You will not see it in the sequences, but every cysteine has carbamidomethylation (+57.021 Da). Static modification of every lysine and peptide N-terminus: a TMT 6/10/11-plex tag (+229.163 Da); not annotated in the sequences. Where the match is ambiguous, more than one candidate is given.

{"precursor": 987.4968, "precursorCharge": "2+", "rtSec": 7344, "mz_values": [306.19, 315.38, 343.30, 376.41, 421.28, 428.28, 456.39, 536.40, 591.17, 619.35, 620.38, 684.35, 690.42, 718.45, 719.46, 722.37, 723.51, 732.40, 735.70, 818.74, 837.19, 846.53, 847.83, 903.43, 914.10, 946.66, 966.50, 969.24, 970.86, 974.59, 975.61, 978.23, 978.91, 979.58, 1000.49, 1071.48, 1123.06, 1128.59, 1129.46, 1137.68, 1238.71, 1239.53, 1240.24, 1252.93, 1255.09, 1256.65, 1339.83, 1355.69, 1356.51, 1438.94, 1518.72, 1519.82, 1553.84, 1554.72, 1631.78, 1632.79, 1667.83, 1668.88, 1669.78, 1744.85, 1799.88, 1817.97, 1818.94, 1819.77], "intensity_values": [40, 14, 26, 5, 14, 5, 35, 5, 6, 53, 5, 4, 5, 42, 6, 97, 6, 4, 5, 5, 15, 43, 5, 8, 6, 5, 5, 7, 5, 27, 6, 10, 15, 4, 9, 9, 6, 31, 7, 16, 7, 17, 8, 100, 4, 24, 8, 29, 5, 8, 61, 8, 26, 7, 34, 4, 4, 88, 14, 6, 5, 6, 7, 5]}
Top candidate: LIYVQGAYDSVDDMR
Confidence in the match: 99%
Precursor error: +1.2 ppm
Matched intensity: 77%
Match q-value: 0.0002
Source protein: Glucose-6-phosphate 1-dehydrogenase (PAPYR_3263, A0ABQ8UN60)
Protein positions: 659-673
Organism: Paratrimastix pyriformis
Precursor neutral mass: 1972.979 Da
Order not fixed by the main ion series: none
Peak annotations:
ion	m/z
y_2	306.19
a_1	315.38
b_1	343.30
y_3	421.28
a_2	428.28
b_2	456.39
b_3	619.35
b_3 iso1	620.38
a_4	690.42
b_4	718.45
b_4 iso1	719.46
y_6	722.37
y_6 iso1	723.51
y_7	837.19
b_5	846.53
a_7	946.66
b_7	974.59
b_7 iso1	975.61
y_8	1000.49
y_9	1071.48
y_10	1128.59
y_10 iso1	1129.46
b_8	1137.68
y_11-NH3	1239.53
y_11	1256.65
b_10	1339.83
y_12	1355.69
y_12 iso1	1356.51
b_11	1438.94
y_13	1518.72
y_13 iso1	1519.82
b_12	1553.84
b_12 iso1	1554.72
y_14	1631.78
y_14 iso1	1632.79
b_13	1668.88
b_13 iso1	1669.78
b_14	1799.88

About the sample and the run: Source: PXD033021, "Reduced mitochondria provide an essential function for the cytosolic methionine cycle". Source organism: Paratrimastix pyriformis. Sample conditions: material: cells; tmt channels: differential centrifugation subcellular fractions (LOPIT). Cleavage enzyme: trypsin. Acquisition details: instrument Orbitrap Fusion, fragmentation CID. MS2 resolution: low (0.5 m/z tolerance).